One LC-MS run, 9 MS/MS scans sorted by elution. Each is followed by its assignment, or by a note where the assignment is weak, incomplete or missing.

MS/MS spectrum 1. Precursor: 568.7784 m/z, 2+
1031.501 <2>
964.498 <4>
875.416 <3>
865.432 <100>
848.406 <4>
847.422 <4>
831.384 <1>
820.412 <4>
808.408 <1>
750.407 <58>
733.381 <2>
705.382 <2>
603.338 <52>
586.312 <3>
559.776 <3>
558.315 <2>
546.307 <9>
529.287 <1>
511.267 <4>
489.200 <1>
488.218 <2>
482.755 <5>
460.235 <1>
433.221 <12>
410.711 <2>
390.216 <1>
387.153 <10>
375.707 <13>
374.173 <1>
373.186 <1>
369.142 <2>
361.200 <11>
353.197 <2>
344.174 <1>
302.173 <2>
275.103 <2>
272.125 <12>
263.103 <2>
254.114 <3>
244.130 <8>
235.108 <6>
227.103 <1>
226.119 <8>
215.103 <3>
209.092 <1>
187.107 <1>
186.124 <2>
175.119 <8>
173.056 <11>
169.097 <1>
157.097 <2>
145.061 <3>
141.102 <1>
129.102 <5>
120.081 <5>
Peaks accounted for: 120.081 imm. F | 129.102 GV-CO internal | 145.061 a2 | 157.097 GV internal | 173.056 b2 | 175.119 y1 | 187.107 VD-CO internal | 215.103 VD internal | 235.108 DF-CO internal | 244.130 a3 | 254.114 b3-H2O | 263.103 DF internal | 272.125 b3 | 302.173 y4++ | 344.174 y2-NH3 | 361.200 y2 | 369.142 b4-H2O | 375.707 y5++ | 387.153 b4 | 390.216 FGK(cam) internal | 433.221 y6++ | 482.755 y7++ | 511.267 y8++ | 529.287 y3-NH3 | 559.776 parent-H2O++ | 586.312 y4-NH3 | 603.338 y4 | 733.381 y5-NH3 | 750.407 y5 | 847.422 y6-H2O | 848.406 y6-NH3 | 865.432 y6 | 964.498 y7
Top candidate: DGVDFGK(cam)WR
Match probability: 75%
Alternatives: none in contention

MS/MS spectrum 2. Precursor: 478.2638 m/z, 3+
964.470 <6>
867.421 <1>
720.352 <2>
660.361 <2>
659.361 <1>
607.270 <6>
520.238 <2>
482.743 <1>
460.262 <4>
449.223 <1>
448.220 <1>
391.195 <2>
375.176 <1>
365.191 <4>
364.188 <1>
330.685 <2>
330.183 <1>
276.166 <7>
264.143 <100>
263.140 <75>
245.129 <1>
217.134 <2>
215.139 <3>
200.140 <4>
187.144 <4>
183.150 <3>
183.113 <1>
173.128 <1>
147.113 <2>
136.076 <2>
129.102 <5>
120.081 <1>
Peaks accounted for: 120.081 imm. F | 200.140 a2 | 276.166 y2 | 391.195 y3 | 482.743 y8++ | 520.238 y4 | 607.270 y5 | 720.352 y6 | 867.421 y7 | 964.470 y8
Top candidate: NLIKPFLSEDTR
Match probability: 90%
Alternatives: none in contention
Calculated monoisotopic mass: 1431.7722 Da | From protein: SEC14-like protein 2 (Sec14l2, Q99J08) | Termini: one end was not made by the enzyme | Residues whose order the peaks leave open: N1-K4, T11-R12

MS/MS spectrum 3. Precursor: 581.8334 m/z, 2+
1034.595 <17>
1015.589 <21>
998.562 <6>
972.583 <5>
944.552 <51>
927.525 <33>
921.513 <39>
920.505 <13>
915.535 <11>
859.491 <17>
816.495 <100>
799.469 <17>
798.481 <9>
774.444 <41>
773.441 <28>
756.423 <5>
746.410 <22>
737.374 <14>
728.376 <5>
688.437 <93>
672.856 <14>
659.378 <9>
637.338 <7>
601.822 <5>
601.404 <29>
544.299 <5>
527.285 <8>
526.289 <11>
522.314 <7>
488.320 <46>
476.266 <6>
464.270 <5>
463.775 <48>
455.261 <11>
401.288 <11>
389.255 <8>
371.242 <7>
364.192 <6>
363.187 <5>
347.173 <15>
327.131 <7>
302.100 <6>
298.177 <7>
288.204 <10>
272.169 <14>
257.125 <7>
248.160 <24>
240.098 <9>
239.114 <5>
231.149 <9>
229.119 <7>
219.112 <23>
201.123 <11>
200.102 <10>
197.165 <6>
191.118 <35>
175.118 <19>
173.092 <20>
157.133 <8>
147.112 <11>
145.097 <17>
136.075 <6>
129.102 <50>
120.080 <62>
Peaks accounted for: 120.080 imm. F | 175.118 y1 | 191.118 a2 | 200.102 AQ internal | 201.123 SL internal | 219.112 b2 | 257.125 QQ internal | 288.204 y2 | 347.173 b3 | 401.288 y3 | 463.775 y8-H2O++ | 464.270 y8-NH3++ | 488.320 y4 | 601.404 y5 | 688.437 y6 | 798.481 y7-H2O | 799.469 y7-NH3 | 816.495 y7 | 927.525 y8-NH3 | 944.552 y8 | 998.562 y9-NH3 | 1015.589 y9
Top candidate: FAQQSLSLLR
Match probability: 99%
Alternatives: none in contention
Calculated monoisotopic mass: 1161.6506 Da | From protein: Nicotinate phosphoribosyltransferase (Naprt, Q8CC86) | Residues whose order the peaks leave open: none

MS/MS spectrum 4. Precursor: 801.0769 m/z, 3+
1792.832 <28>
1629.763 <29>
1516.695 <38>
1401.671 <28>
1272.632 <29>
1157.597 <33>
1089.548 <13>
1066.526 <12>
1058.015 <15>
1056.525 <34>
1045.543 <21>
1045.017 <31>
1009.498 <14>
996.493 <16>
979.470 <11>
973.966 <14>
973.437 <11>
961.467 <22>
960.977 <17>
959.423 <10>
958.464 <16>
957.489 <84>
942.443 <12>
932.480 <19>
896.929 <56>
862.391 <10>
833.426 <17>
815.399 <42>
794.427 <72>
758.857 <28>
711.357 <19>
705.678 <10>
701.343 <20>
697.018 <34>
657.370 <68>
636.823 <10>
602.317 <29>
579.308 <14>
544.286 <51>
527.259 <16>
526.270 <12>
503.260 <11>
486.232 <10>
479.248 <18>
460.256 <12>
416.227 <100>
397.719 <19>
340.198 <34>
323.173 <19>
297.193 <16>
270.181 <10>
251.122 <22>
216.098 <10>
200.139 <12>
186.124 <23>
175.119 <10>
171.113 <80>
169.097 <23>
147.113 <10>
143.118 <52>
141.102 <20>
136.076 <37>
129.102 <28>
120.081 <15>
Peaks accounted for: none
Top candidate: no confident match

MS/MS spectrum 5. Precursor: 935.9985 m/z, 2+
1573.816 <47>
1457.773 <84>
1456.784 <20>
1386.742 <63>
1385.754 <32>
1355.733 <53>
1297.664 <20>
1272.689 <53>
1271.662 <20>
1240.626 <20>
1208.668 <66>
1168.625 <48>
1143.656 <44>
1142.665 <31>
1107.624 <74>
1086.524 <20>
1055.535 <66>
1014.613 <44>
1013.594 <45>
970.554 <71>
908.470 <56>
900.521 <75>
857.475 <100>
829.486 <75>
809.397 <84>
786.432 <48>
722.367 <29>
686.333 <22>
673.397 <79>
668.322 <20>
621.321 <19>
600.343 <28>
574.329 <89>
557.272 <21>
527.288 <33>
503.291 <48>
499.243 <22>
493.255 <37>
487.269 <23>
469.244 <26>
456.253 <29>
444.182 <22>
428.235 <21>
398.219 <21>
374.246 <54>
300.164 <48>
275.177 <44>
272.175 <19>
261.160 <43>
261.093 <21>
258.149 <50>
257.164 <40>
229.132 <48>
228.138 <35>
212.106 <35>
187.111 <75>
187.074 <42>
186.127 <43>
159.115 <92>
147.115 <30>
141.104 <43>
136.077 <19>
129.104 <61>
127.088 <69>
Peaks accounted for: 129.104 y1-H2O | 147.115 y1 | 159.115 a2 | 187.111 b2 | 228.138 AGV internal | 257.164 y2-H2O | 258.149 y2-NH3 | 275.177 y2 | 374.246 y3 | 444.182 ANEE internal | 469.244 b5-NH3 | 503.291 y4 | 574.329 y5 | 673.397 y6 | 829.486 y8 | 900.521 y9 | 1013.594 y10 | 1142.665 y11 | 1297.664 b13 | 1385.754 y13 | 1456.784 y14
Top candidate: SVGK(carb)ANEELAGVVAEVQK
Match probability: 90%
Alternatives: none in contention
Calculated monoisotopic mass: 1869.9796 Da | From protein: Arginase-1 (Arg1, Q61176) | Residues whose order the peaks leave open: S1-V2, G3-K4, N6-E7, G11-V12

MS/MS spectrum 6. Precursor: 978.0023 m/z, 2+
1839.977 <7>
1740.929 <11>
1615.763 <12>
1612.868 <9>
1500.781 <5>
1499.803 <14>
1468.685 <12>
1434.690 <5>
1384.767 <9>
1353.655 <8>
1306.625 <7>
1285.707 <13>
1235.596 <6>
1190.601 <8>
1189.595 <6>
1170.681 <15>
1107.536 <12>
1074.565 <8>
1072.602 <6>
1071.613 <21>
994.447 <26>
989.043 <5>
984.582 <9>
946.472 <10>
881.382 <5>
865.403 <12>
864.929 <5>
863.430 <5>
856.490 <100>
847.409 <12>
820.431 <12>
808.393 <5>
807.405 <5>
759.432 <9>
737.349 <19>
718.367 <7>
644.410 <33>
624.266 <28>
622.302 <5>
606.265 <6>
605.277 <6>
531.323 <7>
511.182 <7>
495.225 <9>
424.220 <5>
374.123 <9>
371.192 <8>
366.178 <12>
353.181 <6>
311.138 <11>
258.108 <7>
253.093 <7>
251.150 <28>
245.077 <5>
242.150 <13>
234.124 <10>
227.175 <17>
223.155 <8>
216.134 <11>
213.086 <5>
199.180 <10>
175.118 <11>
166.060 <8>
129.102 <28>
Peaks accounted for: none
Top candidate: unknown

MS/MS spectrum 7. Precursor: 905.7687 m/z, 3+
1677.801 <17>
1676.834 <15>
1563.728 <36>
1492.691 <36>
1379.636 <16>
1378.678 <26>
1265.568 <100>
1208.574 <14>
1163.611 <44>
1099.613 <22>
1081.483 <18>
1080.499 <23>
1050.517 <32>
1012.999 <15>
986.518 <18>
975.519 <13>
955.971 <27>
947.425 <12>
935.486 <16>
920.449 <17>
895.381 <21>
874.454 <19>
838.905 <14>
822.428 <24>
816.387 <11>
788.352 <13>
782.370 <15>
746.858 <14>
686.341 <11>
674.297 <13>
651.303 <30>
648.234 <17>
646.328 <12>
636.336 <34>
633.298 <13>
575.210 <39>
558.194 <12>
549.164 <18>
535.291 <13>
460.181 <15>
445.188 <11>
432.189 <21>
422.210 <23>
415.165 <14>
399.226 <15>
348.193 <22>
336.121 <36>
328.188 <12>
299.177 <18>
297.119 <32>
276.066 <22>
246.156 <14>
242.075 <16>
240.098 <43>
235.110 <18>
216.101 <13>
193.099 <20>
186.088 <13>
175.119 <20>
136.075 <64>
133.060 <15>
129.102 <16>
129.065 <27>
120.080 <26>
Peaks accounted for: 120.080 imm. F | 136.075 imm. Y | 175.119 y1 | 186.088 QG internal | 235.110 AY internal | 240.098 b2-H2O | 246.156 y2 | 297.119 b3-H2O | 328.188 DVI internal | 336.121 GYD internal | 348.193 IAY internal | 399.226 DVIA internal | 460.181 b4-H2O | 575.210 b5-H2O | 633.298 y10++ | 651.303 y5 | 746.858 y12++ | 782.370 y13++ | 788.352 b7-NH3 | 838.905 y14++ | 895.381 y7 | 920.449 y15++ | 955.971 y16++ | 1080.499 y8 | 1208.574 y9 | 1265.568 y10 | 1378.678 y11 | 1492.691 y12 | 1563.728 y13 | 1676.834 y14
Top candidate: EQGYDVIAYLANIGQK(cam)EDFEEAR
Match probability: 90%
Alternatives: none in contention
Calculated monoisotopic mass: 2714.2824 Da | From protein: Argininosuccinate synthase (Ass1, P16460) | Residues whose order the peaks leave open: E1-I7, E17-D18, F19-E21

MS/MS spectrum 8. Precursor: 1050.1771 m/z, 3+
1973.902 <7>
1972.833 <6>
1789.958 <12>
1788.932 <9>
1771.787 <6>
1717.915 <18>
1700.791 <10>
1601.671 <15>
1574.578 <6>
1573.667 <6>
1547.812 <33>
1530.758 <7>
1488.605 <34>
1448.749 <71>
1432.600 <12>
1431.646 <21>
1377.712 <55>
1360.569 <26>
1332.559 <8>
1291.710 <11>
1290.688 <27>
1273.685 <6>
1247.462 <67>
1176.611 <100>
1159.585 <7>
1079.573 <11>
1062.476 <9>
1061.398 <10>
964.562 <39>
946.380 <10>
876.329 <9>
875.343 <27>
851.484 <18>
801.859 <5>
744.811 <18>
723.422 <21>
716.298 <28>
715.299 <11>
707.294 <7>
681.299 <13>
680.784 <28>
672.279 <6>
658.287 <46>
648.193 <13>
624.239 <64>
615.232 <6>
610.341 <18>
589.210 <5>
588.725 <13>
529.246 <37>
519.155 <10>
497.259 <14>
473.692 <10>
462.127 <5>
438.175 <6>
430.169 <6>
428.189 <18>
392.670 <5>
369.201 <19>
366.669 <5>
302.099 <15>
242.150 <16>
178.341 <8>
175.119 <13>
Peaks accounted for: 175.119 y1 | 242.150 LQ internal | 302.099 ADD internal | 369.201 y3 | 430.169 b4-H2O | 462.127 C(cam)ADD internal | 497.259 y4 | 529.246 b5-H2O | 610.341 y5 | 658.287 b6 | 715.299 b7 | 723.422 y6 | 851.484 y7 | 875.343 b8 | 946.380 b9 | 964.562 y8 | 1061.398 b10 | 1247.462 b12 | 1273.685 y11-NH3 | 1290.688 y11 | 1332.559 a13 | 1360.569 b13 | 1377.712 y12 | 1448.749 y13 | 1488.605 b15 | 1547.812 y14 | 1601.671 b16 | 1700.791 b17 | 1717.915 y16 | 1771.787 b18
Top candidate: M(ox)VNSVE(-h2o)GC(cam)ADDALAGLVASNPDLQLLQGHR
Match probability: 45%
Alternatives: M(ox)VNS(-h2o)VEGC(cam)ADDALAGLVASNPDLQLLQGHR 40%
From protein: Triokinase/FMN cyclase (Tkfc, Q8VC30)

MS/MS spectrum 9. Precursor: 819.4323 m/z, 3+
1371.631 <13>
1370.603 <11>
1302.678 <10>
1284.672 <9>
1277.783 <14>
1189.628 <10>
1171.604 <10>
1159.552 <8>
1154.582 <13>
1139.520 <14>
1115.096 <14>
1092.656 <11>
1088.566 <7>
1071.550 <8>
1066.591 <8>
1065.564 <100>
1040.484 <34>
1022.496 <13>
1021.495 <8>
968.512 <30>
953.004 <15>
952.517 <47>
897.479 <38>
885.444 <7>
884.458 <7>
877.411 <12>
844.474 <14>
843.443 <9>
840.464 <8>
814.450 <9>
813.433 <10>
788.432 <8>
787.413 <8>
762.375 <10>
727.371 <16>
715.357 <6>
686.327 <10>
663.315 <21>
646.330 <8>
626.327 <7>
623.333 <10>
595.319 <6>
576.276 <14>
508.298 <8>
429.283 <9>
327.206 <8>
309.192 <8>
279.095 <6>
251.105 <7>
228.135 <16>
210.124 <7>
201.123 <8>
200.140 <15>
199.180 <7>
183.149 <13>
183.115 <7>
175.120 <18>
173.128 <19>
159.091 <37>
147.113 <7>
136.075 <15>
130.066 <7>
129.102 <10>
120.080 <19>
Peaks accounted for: 120.080 imm. F | 129.102 y1-H2O | 147.113 y1 | 159.091 imm. W | 595.319 b10++ | 626.327 y5 | 727.371 y6 | 813.433 parent-H2O+++ | 840.464 y7 | 897.479 y8 | 968.512 y9 | 1071.550 b9-NH3 | 1088.566 b9 | 1154.582 y10 | 1171.604 b10-H2O | 1189.628 b10 | 1284.672 b11-H2O | 1302.678 b11
Top candidate: FGLDLK(cam)LEDTLWAGLTDQHVK
Match probability: 35%
Alternatives: none in contention

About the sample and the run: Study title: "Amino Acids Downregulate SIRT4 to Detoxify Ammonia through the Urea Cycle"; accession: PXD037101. Material from Mus musculus was analysed. FASP digestion with trypsin, immunoaffinity enrichment of carbamyl-lysine peptides with a pan-anti-carbamyl lysine antibody, desalting; nanoLC C18 reversed-phase on an Orbitrap Fusion Lumos, data-dependent acquisition with HCD fragmentation. Sample details: material: liver; extract: carbamyl-lysine peptide immunoenrichment. Digestion protease: trypsin. Instrument and fragmentation method: Orbitrap Fusion Lumos, HCD.